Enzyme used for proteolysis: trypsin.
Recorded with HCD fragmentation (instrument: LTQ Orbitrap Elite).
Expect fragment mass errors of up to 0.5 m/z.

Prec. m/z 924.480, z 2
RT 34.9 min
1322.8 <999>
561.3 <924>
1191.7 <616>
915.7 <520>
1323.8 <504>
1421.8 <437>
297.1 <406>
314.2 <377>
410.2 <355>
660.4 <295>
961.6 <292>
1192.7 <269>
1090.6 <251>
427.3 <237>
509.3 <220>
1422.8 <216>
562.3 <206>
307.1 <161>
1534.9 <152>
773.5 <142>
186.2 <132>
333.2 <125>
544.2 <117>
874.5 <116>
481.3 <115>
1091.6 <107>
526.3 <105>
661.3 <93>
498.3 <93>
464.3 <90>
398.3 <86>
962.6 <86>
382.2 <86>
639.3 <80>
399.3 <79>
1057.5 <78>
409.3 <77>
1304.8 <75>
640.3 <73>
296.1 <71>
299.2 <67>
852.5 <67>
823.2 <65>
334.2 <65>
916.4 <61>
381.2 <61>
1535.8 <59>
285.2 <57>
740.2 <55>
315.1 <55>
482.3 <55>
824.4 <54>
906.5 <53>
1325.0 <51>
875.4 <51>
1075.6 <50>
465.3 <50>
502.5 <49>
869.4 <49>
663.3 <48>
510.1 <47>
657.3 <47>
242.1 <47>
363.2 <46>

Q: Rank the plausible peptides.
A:
1. QGQLVMTESTIVPTTSR, 0.99

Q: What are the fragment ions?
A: 186.2 -> b2+, 296.1 -> b3-H2O+, 297.1 -> b3-NH3+, 314.2 -> b3+, 363.2 -> y3+, 409.3 -> b4-H2O+, 410.2 -> b4-NH3+, 427.3 -> b4+, 464.3 -> y4+, 481.3 -> y9++, 498.3 -> a5+, 509.3 -> b5-NH3+, 510.1 -> b5-NH3+ isotope, 526.3 -> b5+, 544.2 -> y5-NH3+, 561.3 -> y5+, 562.3 -> y5+ isotope, 639.3 -> b6-H2O+, 657.3 -> b6+, 660.4 -> y6+, 661.3 -> y6+ isotope, 773.5 -> y7+, 869.4 -> b8-H2O+, 874.5 -> y8+, 875.4 -> y8+ isotope, 915.7 -> prec-H2O++, 961.6 -> y9+, 962.6 -> y9+ isotope, 1057.5 -> b10-H2O+, 1075.6 -> b10+, 1090.6 -> y10+, 1091.6 -> y10+ isotope, 1191.7 -> y11+, 1192.7 -> y11+ isotope, 1304.8 -> y12-H2O+, 1322.8 -> y12+, 1323.8 -> y12+ isotope, 1421.8 -> y13+, 1422.8 -> y13+ isotope, 1534.9 -> y14+, 1535.8 -> y14+ isotope

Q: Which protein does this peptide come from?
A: Nucleotide sugar dehydrogenase (Ccel_2807, B8I7N0, Ruminiclostridium cellulolyticum), residues 120 to 136.

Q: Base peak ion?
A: Ion y12+ is the peak at m/z 1322.8: the last 12 residues (MTESTIVPTTSR), charge 1+.